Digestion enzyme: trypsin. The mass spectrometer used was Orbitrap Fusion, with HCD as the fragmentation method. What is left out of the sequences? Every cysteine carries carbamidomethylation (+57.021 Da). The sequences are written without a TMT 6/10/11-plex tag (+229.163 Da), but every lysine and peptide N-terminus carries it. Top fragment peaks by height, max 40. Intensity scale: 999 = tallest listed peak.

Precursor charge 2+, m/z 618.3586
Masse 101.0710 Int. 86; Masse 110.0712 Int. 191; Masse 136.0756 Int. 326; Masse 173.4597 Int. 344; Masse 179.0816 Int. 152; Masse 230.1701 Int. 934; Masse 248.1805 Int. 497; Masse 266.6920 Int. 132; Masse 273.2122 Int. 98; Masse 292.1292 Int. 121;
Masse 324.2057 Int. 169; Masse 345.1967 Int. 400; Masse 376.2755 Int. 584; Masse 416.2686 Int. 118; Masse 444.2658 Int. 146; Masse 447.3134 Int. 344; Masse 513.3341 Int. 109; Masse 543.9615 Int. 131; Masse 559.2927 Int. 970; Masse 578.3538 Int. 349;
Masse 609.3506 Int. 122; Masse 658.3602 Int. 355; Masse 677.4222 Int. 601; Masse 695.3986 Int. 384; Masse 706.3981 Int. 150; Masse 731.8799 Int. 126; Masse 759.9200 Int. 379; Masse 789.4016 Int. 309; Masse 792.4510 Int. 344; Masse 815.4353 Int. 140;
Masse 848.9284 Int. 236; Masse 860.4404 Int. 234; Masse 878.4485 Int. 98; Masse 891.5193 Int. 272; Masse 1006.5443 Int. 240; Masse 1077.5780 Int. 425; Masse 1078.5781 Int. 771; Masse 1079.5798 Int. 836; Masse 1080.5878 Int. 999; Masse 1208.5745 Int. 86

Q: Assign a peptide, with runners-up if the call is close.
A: DVN(deam)VMAK
Estimated confidence: 99%

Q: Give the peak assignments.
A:
ion	m/z
tag ion	230.1701
b1	345.1967
y1	376.2755
a2	416.2686
b2	444.2658
y2	447.3134
b3	559.2927
y3	578.3538
precursor-H2O²⁺	609.3506
b4	658.3602
y4	677.4222
b5	789.4016
y5	792.4510
b6	860.4404
y6	891.5193